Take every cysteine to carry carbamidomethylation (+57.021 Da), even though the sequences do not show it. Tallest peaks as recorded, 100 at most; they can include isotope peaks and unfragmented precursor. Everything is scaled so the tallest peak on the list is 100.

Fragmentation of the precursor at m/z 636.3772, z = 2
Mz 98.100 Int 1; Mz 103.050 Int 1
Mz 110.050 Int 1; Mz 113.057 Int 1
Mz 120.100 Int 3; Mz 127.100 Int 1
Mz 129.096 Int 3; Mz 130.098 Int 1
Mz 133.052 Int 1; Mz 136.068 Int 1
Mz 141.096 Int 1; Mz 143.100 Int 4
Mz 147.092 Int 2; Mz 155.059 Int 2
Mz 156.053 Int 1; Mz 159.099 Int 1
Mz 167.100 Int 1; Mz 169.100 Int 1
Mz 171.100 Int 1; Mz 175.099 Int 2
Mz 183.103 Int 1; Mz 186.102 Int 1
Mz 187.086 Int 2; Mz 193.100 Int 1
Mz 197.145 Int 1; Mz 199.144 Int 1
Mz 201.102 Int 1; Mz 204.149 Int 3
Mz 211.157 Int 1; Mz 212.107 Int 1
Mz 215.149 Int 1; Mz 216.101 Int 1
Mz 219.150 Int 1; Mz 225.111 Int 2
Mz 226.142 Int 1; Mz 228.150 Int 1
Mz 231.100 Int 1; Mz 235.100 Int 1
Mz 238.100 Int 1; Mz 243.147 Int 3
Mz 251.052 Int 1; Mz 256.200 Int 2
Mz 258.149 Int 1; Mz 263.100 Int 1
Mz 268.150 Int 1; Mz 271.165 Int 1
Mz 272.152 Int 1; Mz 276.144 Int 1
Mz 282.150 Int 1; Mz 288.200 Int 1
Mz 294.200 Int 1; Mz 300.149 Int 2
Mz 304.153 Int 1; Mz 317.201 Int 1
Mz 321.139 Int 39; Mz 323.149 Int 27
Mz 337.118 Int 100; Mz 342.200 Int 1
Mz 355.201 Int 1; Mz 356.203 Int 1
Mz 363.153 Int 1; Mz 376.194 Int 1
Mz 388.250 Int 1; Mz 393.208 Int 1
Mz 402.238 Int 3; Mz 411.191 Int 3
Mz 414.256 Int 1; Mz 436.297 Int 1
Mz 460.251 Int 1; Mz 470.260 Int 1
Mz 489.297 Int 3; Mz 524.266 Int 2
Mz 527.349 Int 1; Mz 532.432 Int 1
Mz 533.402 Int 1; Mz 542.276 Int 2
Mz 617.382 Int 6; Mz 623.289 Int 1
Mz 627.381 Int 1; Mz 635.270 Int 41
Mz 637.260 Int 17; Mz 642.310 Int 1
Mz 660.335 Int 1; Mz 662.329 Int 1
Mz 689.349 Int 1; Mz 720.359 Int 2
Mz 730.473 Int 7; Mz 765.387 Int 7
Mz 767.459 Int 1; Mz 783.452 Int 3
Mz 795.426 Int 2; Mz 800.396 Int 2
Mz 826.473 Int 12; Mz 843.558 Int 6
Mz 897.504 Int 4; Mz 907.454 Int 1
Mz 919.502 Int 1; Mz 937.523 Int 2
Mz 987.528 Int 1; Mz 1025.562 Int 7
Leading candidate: EGLELLKTAIGK [fairly high, 90%]
Modified residues: none; Elemental formula: C57H102N14O18; Precursor mass error: -7.7 ppm; Intensity explained: 7%; Cleavages seen: 5 of 11; From protein: Alpha-enolase (ENO1, P06733); Precursor neutral mass: 1270.740 Da
Fragment ions:
ion	m/z
b_3	300.149
y_4	388.250
y_5	489.297
b_5-H2O	524.266
b_5	542.276
y_7	730.473
b_7	783.452
y_8	843.558
b_9-H2O	937.523

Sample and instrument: The biological material was derived from Homo sapiens. The sample: material: skin tissue, formalin-fixed paraffin-embedded, laser-capture microdissected; clinical group: cutaneous squamous cell carcinoma tumor. Protein digestion was performed with trypsin. The instrument in this experiment was LTQ Orbitrap.